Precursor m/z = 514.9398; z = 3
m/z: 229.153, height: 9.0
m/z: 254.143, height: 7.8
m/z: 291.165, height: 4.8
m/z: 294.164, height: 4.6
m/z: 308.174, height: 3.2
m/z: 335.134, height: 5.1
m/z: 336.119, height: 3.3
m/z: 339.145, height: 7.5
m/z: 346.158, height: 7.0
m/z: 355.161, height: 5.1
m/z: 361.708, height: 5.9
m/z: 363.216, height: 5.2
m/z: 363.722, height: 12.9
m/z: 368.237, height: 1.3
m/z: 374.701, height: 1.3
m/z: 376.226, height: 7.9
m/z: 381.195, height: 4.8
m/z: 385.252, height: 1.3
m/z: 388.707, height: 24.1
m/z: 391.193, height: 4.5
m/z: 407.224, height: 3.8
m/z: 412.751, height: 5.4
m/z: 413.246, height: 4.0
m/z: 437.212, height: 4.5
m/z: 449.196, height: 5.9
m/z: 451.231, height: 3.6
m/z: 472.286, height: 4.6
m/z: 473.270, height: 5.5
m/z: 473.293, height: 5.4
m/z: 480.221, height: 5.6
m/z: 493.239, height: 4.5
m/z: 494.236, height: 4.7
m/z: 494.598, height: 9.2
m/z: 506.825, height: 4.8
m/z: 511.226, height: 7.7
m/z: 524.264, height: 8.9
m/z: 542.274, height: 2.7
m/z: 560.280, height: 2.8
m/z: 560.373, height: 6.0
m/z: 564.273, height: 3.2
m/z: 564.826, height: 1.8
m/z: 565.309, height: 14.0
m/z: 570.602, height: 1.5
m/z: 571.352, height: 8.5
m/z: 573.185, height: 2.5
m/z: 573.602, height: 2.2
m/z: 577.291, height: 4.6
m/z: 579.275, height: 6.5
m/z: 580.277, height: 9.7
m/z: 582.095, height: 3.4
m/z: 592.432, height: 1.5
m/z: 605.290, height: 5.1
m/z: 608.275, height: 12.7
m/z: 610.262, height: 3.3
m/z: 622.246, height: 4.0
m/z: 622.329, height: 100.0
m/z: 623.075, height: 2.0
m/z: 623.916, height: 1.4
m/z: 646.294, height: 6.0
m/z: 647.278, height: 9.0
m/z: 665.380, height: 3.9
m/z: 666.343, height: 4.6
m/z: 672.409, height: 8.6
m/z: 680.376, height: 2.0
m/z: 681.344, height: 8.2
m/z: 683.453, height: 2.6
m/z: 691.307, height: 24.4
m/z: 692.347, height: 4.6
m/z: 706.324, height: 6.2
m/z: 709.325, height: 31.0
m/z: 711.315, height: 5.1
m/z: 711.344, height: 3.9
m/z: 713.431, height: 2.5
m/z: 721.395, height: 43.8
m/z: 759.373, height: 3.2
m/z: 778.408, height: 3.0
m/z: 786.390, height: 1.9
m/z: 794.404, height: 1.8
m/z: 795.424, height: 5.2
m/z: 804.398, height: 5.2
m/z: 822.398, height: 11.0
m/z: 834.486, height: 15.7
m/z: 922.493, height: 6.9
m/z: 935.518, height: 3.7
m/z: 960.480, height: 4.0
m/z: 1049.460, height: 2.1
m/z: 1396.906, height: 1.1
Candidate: HAVEGGGTLVGYNIR 99%
Modifications: none
Molecular formula: C67H107N21O21
Precursor mass error: +1.6 ppm
Share of listed intensity explained: 46%
Bonds covered: 8 of 14
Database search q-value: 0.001
Source protein: FAD-binding PCMH-type domain-containing protein (CHGG_04939, Q2GZV7)
Residues: 420-434
Protein's organism: Chaetomium globosum
Measured neutral mass: 1541.798 Da
Residues the ladder does not order: H1-V3, Y12-R15
Marked peaks:
- b3+, 308.17
- GYN internal, 335.13
- b8-H2O++, 346.16
- b8++, 355.16
- YNI internal, 391.19
- b4+, 437.21
- b5+, 494.24
- y4+, 565.31
- b7+, 608.28
- y5+, 622.33
- b8-H2O+, 691.31
- b8+, 709.33
- y6+, 721.40
- b9-H2O+, 804.40
- b9+, 822.40
- y7+, 834.49
- y8+, 935.52
- b11-H2O+, 960.48

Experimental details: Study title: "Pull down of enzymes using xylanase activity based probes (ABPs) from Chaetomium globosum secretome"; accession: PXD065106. The origin of the sample is Chaetomium globosum. Recorded for this sample: material: secretome; medium: Mandels medium with 10 g/L arabinoxylan; extract: streptavidin bead pull-down, tryptic digest. Digestion protease: trypsin. Data acquired on timsTOF HT.